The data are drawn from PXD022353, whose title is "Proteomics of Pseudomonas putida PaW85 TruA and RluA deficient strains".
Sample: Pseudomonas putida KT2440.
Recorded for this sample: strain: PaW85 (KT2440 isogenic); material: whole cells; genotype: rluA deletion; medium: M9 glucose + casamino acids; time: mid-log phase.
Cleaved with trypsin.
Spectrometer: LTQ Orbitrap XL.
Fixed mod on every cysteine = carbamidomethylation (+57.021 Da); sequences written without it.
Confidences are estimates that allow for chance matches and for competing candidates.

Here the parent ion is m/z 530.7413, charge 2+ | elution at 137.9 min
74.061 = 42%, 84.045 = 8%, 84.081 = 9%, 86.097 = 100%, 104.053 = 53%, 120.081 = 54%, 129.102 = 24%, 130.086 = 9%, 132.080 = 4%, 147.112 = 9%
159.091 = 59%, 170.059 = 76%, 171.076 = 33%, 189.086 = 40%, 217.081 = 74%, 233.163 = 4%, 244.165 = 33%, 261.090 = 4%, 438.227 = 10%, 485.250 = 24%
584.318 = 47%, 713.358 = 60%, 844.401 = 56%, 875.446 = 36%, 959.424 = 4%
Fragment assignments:
- 74.06: a1
- 84.05: E-H2O immonium
- 104.05: M immonium
- 120.08: F immonium
- 189.09: a2
- 217.08: b2
- 261.09: int. ME
- 485.25: y3
- 584.32: y4
- 713.36: y5
- 844.40: y6
- 959.42: y7
Sequence: TDMEVYRF (confidence 99%)
Theoretical neutral mass: 1059.4695 Da
Intensity explained: 53%
Bond coverage: 5 of 7
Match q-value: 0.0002
Protein: ABC-type transport auxiliary lipoprotein component domain-containing protein (PP_4911, Q88DB6)
Observed mass: 1059.468 Da